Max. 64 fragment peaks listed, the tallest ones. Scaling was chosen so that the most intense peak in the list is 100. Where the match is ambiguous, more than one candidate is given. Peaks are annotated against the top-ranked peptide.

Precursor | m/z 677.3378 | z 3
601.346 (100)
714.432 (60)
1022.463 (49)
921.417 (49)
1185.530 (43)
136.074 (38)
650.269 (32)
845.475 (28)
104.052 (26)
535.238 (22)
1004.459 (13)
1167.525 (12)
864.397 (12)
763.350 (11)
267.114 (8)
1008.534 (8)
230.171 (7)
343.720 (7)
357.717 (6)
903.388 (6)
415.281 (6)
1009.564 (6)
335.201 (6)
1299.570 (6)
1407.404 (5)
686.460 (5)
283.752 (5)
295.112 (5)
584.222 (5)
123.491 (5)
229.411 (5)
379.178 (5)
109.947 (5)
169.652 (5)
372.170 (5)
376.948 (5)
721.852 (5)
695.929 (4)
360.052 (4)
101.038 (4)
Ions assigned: 535.238 = y3 +C[Propionamide]WR | 650.269 = y4 +D | 763.350 = y5 +L | 864.397 = y6 +T | 921.417 = y7 +G | 1022.463 = y8 +T | 1185.530 = y9 +Y | 415.281 = b2 +K[TMT6plex]G | 601.346 = b4 +AD | 714.432 = b5 +I | 357.717 = b5++ | 845.475 = b6 +M | 1008.534 = b7 +Y | 1004.459 = y8-H2O | 1167.525 = y9-H2O | 104.052 = Imm-M | 136.074 = Imm-Y | 230.171 = cleaved tag
Proposed peptide: K[TMT6plex]GADIMYTGTLDC[Propionamide]WR
Conf.: near certain
Runners-up: nothing close
Formula: C86[13C]4H141N22[15N]O26S2 | Calculated mass: 2028.9964 Da | Intensity explained: 82% | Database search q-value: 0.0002 | From protein: ADP/ATP translocase 1 (Slc25a4, P48962) | Location: 245-259

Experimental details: The sample was taken from Mus musculus. Conditions of this sample: material: brain myelin; mixed conditions: wild type and FA2H knockout at 6, 13 and 17 months. Enzyme used for proteolysis: trypsin. Instrument for these spectra: LTQ Orbitrap Velos. Where isotope peaks gave a fragment's charge, it was converted to its singly charged m/z.